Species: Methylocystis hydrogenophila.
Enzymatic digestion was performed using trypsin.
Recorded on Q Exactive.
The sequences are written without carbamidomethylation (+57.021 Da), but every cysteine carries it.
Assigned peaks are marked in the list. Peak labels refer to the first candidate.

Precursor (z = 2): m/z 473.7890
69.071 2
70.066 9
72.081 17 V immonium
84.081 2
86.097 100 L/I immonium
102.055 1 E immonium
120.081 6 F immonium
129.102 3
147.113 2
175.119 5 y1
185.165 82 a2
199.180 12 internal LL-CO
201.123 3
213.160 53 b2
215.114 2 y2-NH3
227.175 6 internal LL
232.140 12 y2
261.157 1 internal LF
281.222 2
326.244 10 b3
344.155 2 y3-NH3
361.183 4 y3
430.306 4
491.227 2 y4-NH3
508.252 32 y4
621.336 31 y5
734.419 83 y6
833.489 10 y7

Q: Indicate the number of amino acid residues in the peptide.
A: Number of residues: 8.

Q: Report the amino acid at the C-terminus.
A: Arginine, i.e. R.

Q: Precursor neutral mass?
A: (m/z − 1.00728) × 2 = 945.563 Da.

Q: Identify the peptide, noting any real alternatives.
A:
1) IVLLFEGR [99%]

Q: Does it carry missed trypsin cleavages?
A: The peptide contains none.

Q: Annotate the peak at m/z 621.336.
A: At m/z 621.336: y5, corresponding to the last 5 residues (LFEGR), charge 1+.

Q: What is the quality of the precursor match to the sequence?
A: The error is -1.4 ppm, given a calculated m/z of 473.7897.